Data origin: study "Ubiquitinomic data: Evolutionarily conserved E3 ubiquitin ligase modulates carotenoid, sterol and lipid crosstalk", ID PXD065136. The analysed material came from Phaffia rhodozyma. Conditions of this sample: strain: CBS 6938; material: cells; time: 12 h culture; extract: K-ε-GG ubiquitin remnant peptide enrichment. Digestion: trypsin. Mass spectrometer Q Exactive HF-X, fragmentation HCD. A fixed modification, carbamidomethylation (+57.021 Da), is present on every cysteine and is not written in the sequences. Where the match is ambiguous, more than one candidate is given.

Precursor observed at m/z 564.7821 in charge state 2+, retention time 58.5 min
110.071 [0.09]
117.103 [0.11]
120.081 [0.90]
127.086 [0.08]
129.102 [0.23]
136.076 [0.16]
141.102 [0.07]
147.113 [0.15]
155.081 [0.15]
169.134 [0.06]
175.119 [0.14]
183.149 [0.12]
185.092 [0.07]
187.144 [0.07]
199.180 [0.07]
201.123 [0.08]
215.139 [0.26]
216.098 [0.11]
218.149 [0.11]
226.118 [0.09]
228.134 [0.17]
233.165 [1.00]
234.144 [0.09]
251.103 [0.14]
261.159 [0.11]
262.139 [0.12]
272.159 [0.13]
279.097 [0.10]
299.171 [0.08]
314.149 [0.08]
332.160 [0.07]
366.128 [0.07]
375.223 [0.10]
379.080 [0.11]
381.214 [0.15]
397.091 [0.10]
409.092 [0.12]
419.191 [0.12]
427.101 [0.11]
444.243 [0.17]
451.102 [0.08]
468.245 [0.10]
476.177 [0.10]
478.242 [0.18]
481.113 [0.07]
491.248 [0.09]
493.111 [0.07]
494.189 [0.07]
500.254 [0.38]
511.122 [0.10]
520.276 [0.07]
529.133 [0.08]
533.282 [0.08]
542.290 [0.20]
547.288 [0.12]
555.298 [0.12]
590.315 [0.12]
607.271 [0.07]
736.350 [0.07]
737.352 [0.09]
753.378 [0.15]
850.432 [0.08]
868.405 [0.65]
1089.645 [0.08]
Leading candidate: FIDYSQIDK
Probability: 99%
Modifications: none
Share of listed intensity explained: 42%
Protein's organism: Phaffia rhodozyma
Residues whose order the peaks leave open: S5-Q6
Marked peaks:
m/z 120.081: F immonium
m/z 129.102: y1-H2O
m/z 136.076: Y immonium
m/z 147.113: y1
m/z 233.165: a2
m/z 261.159: b2
m/z 262.139: y2
m/z 366.128: internal-DYS
m/z 375.223: y3
m/z 491.248: y8++
m/z 494.189: internal-DYSQ
m/z 590.315: y5
m/z 736.350: y6-NH3
m/z 753.378: y6
m/z 868.405: y7